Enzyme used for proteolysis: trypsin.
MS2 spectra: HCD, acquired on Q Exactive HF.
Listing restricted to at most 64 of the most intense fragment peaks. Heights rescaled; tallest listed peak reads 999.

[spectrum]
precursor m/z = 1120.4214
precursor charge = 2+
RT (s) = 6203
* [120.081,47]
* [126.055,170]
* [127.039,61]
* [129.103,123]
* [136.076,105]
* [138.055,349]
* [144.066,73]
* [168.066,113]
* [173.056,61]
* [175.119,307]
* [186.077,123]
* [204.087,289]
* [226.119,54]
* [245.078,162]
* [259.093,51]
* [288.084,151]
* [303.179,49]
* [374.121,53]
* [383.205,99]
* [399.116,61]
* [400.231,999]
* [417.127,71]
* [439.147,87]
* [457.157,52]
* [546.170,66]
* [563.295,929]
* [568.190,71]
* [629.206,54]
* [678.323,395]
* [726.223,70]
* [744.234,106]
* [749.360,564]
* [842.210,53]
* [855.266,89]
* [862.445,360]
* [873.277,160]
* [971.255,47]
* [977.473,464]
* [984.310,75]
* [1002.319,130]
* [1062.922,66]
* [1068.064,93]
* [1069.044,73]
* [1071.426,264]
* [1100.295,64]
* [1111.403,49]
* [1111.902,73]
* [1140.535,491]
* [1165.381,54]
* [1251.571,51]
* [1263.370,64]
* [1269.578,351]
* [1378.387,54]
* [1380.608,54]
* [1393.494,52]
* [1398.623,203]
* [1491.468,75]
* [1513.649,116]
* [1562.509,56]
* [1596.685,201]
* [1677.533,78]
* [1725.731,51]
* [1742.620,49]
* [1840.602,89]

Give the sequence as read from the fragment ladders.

Precursor: m/z 1120.4214; charge: 2+; neutral mass: 2238.828 Da.

The y ladder begins at 19.018 (water plus a proton) and is read from the C-terminus:
y1 175.119: +156.101 = R
y2 303.179: +128.060 = Q
y3 400.231: +97.052 = P
y4 563.295: +163.064 = Y
y5 678.323: +115.028 = D
y6 749.360: +71.037 = A
y7 862.445: +113.085 = L/I
y8 977.473: +115.028 = D
y9 1140.535: +163.062 = Y
y10 1269.578: +129.043 = E
y11 1398.623: +129.045 = E
y12 1513.649: +115.026 = D
From the last y ion to the intact peptide (MH+): 726.19 = residues left unassigned

b ladder (N-terminus first), start = proton (1.007):
b2 173.056: +172.049 = tentatively D + G, order unknown
b3 288.084: +115.028 = D
b4 417.127: +129.043 = E
b5 546.170: +129.043 = E
b? 842.210: +296.040 = residues left unassigned
b? 971.255: +129.045 = E
b? 1100.295: +129.040 = E
b? 1263.370: +163.075 = Y
b? 1378.387: +115.017 = D
b? 1491.468: +113.081 = L/I
b? 1562.509: +71.041 = A
b? 1677.533: +115.024 = D
b? 1840.602: +163.069 = Y
From the final b ion to the whole peptide (MH+ minus water): 381.22 = residues left unassigned

From b 546.170, y 1513.649 and the neutral mass: 181.02 = T(+79.97)

So far the sequence reads <gap 172.049>DEET(+79.97)DEEYDLADYPQR, with masses in place of the unread parts. L = Leu or Ile.

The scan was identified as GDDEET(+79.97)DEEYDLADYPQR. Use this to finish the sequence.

172.049 = GD (calculated 172.048)
Peptide mass: 2238.811 Da (calculated).

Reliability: secure
Fragment assignments: 136.08 -> Imm-Y | 173.06 -> b2 | 175.12 -> y1 | 226.12 -> internal-PQ | 245.08 -> internal-DE | 259.09 -> internal-EE | 288.08 -> b3 | 303.18 -> y2 | 374.12 -> internal-DEE | 383.21 -> y3-NH3 | 399.12 -> b4-H2O | 400.23 -> y3 | 417.13 -> b4 | 546.17 -> b5 | 563.30 -> y4 | 629.21 -> b6-H3PO4 | 678.32 -> y5 | 744.23 -> b7-H3PO4 | 749.36 -> y6 | 842.21 -> b7 | 862.45 -> y7 | 873.28 -> b8-H3PO4 | 971.26 -> b8 | 977.47 -> y8 | 1002.32 -> b9-H3PO4 | 1071.43 -> parent-H3PO4^2+ | 1100.30 -> b9 | 1111.40 -> parent-H2O^2+ | 1111.90 -> parent-NH3^2+ | 1140.54 -> y9 | 1165.38 -> b10-H3PO4 | 1251.57 -> y10-H2O | 1263.37 -> b10 | 1269.58 -> y10 | 1378.39 -> b11 | 1380.61 -> y11-H2O | 1393.49 -> b12-H3PO4 | 1398.62 -> y11 | 1491.47 -> b12 | 1513.65 -> y12 | 1562.51 -> b13 | 1596.69 -> y13-H3PO4 | 1677.53 -> b14 | 1725.73 -> y14-H3PO4 | 1742.62 -> b15-H3PO4 | 1840.60 -> b15